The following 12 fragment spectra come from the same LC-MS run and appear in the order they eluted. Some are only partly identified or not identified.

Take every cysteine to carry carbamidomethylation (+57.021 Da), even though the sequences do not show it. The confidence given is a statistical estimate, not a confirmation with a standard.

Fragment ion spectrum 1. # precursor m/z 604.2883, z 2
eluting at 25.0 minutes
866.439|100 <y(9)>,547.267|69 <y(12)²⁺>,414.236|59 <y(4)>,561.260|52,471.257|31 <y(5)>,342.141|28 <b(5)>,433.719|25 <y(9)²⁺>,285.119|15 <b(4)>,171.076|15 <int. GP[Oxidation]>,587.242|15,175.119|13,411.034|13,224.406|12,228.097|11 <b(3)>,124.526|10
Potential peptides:
  GGP[Oxidation]GGP[Oxidation]GPQGPP[Oxidation]GK - 35%
Precursor neutral mass: 1206.562 Da

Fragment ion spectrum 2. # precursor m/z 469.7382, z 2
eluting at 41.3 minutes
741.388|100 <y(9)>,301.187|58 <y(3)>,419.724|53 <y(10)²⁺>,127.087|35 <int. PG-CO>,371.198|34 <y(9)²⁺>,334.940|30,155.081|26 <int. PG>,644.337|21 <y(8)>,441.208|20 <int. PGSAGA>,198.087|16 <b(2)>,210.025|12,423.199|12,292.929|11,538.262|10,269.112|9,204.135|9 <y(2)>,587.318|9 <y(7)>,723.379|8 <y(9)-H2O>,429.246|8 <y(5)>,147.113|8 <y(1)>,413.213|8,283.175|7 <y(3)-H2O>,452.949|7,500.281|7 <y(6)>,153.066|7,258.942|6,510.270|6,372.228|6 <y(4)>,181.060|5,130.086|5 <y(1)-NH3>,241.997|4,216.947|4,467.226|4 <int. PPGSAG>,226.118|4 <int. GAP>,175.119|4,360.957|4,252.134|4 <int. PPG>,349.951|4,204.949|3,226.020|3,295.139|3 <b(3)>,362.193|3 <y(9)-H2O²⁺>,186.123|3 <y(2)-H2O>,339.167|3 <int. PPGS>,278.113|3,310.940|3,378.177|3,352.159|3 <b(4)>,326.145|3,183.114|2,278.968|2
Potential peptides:
  [Carbamyl]-GPPGSAGAPGK - 80%
Precursor neutral mass: 937.462 Da

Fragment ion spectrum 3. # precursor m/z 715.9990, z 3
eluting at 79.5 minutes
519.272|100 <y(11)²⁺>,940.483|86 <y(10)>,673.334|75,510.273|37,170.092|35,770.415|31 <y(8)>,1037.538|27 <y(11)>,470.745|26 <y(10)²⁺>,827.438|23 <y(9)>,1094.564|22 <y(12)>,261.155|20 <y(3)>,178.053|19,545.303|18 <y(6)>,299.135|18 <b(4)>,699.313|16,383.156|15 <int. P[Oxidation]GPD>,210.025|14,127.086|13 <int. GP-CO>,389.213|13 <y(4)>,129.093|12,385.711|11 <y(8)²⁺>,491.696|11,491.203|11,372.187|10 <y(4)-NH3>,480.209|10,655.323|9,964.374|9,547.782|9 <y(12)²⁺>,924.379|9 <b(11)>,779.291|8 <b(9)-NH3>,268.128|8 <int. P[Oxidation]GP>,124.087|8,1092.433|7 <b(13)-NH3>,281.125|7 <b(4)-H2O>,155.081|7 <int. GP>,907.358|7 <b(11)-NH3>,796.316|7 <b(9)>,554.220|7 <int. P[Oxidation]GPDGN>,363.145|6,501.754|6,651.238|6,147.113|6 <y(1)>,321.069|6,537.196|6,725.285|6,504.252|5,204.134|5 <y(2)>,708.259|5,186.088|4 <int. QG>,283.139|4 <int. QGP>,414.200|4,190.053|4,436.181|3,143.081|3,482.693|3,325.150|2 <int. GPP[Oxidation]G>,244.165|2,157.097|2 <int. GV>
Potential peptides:
  GAP[Oxidation]GPDGNNGAQGPP[Oxidation]GPQGVQGGK - 70%
Precursor neutral mass: 2144.975 Da

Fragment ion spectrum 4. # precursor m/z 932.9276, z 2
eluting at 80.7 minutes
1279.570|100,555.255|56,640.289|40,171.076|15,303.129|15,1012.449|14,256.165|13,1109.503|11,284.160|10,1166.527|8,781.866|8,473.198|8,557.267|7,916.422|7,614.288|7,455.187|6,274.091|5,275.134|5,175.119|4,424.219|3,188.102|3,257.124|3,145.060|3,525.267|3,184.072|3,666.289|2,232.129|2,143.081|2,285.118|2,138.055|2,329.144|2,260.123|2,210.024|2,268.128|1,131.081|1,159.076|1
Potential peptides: unassigned
Precursor neutral mass: 1863.841 Da

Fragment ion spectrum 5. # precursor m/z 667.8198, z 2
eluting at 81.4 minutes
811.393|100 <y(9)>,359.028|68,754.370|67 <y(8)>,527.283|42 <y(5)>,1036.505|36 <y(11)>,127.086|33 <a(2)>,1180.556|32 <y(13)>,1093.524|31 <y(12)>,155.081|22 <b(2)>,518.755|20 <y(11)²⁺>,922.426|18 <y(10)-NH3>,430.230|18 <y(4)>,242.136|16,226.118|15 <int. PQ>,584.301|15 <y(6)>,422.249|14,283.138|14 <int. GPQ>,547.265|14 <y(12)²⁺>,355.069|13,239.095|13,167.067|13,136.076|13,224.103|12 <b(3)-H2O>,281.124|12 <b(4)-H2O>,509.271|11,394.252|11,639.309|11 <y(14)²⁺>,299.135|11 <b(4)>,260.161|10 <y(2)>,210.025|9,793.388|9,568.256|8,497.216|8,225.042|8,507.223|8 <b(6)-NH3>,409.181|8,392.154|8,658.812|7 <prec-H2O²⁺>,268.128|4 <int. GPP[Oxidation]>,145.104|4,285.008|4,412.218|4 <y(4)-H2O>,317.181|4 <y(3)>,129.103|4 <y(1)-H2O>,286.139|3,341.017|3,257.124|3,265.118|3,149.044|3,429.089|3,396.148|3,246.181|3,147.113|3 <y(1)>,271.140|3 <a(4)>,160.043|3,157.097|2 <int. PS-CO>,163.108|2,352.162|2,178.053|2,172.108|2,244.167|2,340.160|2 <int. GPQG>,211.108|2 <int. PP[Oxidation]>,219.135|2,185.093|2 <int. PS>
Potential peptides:
  GPSGPQGP[Oxidation]GGPP[Oxidation]GP[Oxidation]K - 75%
Precursor neutral mass: 1333.625 Da

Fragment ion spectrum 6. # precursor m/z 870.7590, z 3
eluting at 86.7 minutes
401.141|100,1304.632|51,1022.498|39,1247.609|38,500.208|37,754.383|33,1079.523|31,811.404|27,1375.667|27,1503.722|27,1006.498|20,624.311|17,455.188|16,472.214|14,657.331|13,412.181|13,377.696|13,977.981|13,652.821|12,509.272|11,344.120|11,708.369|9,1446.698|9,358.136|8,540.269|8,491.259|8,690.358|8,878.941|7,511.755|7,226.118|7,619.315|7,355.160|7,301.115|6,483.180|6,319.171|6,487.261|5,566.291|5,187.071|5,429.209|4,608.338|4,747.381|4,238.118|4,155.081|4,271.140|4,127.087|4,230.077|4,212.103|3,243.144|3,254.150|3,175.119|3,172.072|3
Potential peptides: no confident match
Precursor neutral mass: 2609.255 Da

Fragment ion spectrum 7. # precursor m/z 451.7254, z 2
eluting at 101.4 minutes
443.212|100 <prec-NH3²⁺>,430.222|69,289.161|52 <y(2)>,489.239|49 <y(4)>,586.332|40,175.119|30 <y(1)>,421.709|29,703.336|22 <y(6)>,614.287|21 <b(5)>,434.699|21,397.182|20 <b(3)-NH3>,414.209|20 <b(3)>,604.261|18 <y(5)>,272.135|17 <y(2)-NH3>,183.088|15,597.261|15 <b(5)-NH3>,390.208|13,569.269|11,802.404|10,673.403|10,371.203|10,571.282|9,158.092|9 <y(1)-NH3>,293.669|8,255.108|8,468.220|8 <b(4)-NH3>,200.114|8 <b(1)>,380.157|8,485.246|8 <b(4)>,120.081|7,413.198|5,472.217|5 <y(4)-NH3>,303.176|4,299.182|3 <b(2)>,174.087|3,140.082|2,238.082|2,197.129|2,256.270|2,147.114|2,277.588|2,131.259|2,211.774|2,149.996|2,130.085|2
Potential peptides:
  [Carbamyl]-RVDAENR - 90%
Chemical formula: C34H59N15O14
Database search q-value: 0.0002
Precursor neutral mass: 901.436 Da

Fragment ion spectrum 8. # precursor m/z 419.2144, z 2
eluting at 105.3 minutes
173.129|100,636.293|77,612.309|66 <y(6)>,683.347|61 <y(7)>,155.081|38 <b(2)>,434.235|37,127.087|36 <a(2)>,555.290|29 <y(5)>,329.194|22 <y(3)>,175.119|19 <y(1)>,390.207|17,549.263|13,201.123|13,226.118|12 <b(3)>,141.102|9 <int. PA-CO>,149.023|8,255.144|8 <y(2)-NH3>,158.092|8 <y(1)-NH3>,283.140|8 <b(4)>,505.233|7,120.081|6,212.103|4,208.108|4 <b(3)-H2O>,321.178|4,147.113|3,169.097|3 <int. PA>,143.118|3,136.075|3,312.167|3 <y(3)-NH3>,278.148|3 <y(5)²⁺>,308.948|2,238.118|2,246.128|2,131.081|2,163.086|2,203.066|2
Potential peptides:
  GPAGP[Oxidation]P[Oxidation]GPR - 35%
Precursor neutral mass: 836.414 Da

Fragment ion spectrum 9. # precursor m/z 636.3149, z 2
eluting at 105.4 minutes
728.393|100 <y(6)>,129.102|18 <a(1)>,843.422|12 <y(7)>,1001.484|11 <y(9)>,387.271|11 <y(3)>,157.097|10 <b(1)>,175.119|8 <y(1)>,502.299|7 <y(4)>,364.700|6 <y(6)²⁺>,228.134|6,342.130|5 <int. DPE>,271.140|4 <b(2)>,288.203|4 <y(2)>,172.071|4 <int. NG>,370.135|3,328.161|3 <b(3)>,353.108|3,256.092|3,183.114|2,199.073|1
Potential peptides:
  [Carbamyl]-LNGTDPEDVIR - 90%
Chemical formula: C52H86N16O21
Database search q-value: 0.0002
Precursor neutral mass: 1270.615 Da

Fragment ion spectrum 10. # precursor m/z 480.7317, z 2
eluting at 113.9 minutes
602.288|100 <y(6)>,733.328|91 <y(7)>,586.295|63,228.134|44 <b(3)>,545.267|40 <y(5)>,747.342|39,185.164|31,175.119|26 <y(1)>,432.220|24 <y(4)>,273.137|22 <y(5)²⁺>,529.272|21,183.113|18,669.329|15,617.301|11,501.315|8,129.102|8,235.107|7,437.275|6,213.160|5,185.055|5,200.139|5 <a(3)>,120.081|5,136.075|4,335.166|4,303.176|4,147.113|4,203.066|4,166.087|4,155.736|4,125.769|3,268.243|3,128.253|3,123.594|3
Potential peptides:
  AGVMGP[Oxidation]P[Oxidation]GSR - 70%
Precursor neutral mass: 959.449 Da

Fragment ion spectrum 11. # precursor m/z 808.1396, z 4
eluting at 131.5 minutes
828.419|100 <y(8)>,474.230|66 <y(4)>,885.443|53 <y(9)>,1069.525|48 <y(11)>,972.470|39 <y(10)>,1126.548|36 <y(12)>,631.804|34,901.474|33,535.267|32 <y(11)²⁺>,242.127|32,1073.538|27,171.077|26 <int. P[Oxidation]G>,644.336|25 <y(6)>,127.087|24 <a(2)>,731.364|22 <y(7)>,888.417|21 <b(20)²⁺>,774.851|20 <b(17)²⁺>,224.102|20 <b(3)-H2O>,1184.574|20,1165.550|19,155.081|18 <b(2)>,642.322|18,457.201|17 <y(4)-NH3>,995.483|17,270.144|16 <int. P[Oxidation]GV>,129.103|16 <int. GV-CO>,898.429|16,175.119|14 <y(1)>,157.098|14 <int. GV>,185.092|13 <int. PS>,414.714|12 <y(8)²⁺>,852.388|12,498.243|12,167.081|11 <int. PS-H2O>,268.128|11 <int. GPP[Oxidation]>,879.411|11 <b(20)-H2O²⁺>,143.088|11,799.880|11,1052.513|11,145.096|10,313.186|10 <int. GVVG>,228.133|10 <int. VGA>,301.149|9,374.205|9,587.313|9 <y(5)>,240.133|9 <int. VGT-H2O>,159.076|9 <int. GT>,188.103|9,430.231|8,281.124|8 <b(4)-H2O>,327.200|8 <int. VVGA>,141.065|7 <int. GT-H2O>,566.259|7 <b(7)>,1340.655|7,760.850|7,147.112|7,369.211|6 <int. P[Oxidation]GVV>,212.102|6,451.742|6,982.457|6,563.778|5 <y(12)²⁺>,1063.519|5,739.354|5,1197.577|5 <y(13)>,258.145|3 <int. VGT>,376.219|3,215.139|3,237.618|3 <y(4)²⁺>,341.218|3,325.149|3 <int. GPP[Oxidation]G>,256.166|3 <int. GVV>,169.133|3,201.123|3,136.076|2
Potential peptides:
  GPSGPP[Oxidation]GP[Oxidation]DGNKGEP[Oxidation]GVVGAVGTAGPSGPSGLP[Oxidation]GER - 30%
  GPSGP[Oxidation]P[Oxidation]GPDGNKGEP[Oxidation]GVVGAVGTAGPSGPSGLP[Oxidation]GER - 5%
The site of the modification is ambiguous.
Precursor neutral mass: 3228.529 Da

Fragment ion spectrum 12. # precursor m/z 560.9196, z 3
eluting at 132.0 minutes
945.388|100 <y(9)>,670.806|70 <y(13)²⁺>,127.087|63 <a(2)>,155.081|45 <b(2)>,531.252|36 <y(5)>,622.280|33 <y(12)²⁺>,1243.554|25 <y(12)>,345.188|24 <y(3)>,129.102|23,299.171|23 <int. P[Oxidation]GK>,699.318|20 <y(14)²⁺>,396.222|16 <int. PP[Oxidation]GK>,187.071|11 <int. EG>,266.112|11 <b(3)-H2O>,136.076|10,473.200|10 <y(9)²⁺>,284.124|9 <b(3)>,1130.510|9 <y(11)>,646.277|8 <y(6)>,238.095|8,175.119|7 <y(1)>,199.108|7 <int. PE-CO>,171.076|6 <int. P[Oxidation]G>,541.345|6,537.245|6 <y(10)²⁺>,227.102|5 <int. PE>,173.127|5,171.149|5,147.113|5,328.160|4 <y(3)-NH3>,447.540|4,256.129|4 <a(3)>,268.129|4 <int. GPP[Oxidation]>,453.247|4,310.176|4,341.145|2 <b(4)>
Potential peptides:
  GPEGPP[Oxidation]GKP[Oxidation]GEDGEP[Oxidation]GR - 75%
Precursor neutral mass: 1679.737 Da

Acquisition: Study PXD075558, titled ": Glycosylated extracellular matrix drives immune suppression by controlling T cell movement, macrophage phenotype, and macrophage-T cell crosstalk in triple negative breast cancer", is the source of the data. Derived from Homo sapiens. Proteolysis was carried out with trypsin. Instrument: Q Exactive.